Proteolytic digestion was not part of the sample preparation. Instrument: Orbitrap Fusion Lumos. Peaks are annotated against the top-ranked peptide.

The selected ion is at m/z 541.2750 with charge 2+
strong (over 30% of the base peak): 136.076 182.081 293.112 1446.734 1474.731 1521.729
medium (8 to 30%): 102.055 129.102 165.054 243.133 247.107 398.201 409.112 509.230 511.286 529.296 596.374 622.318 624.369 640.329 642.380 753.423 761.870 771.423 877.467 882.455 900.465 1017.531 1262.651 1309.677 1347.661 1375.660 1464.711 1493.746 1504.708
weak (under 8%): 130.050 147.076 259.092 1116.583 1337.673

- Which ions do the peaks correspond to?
  182.081 [y1], 293.112 [y2-H2O], 136.076 [imm. Y], 511.286 [b5-H2O], 624.369 [b6-H2O], 900.465 [b8], 102.055 [a1], 771.423 [b7], 882.455 [b8-H2O], 529.296 [b5], 642.380 [b6], 398.201 [b4-H2O], 243.133 [internal LE], 259.092 [internal EE]

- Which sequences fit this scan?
  ESKALLEEY
Conf.: very strong
Lower-ranked matches: -

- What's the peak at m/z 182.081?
  m/z 182.081 represents y1, namely the last residue (Y), charge 1+.